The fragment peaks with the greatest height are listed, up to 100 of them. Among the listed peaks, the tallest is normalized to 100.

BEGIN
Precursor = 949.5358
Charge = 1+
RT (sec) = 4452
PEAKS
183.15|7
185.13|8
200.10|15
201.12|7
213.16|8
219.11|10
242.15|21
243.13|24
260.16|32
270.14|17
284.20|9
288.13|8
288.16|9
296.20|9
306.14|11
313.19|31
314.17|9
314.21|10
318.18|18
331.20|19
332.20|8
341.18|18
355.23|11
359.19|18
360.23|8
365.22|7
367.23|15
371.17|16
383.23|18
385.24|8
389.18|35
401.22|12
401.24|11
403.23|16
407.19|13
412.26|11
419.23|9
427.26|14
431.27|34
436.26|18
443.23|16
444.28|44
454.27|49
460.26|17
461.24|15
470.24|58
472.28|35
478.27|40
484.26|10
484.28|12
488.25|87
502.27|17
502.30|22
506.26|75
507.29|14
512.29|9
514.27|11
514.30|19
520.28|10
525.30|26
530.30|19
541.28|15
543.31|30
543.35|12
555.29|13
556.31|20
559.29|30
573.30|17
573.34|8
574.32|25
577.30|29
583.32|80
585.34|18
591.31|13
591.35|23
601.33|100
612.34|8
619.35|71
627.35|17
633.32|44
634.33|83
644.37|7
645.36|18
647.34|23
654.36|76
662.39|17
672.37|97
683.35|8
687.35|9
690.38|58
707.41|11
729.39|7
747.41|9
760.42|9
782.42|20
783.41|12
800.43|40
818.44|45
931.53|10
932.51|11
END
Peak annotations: y2 +QL = 260.16; y3 +A = 331.20; y4 +L = 444.28; y5 +V = 543.35; b2 +FA = 219.11; b3 +S = 306.14; b4 +T = 407.19; b5 +V = 506.26; b6 +L = 619.35; b7 +A = 690.38; b8 +Q = 818.44; y2-18 = 242.15; y3-18 = 313.19; y4-17 = 427.26; b4-18 = 389.18; b5-18 = 488.25; b6-18 = 601.33; b7-18 = 672.37; b8-18 = 800.43; a5 = 478.27; a6 = 591.35; a7 = 662.39; precursor-18 = 931.53; precursor-17 = 932.51; internal-STV-18 = 270.14; internal-VLA = 284.20; internal-STV = 288.16; internal-TVL-18 = 296.20; internal-TVL = 314.21; internal-ASTV = 359.19; internal-TVLA = 385.24; internal-STVL = 401.24; internal-VLAQ = 412.26
Best candidate: FASTVLAQL, high, 99%
PTMs: none; Chemical formula: C44H72N10O13; Monoisotopic mass: 948.5280 Da; Explained intensity: 44%; Cleavages seen: 7 of 8; Organism: Homo sapiens; Residues the ladder does not order: F1-A2

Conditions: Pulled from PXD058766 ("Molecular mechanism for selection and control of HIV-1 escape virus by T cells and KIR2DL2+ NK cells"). Species listed for the study: Homo sapiens and Human immunodeficiency virus 1. Sample conditions: strain: CD4.221-C*12:02; material: B lymphoblastoid cells; treatment: HIV-1 NL4-3 PolV472A infection; genotype: virus Pol V472A mutant; time: 3 days post infection; extract: HLA class I peptides (W6/32 immunoprecipitation); fraction: even fraction pool. Undigested sample; no protease applied. Measurements were performed with Q Exactive HF as the instrument.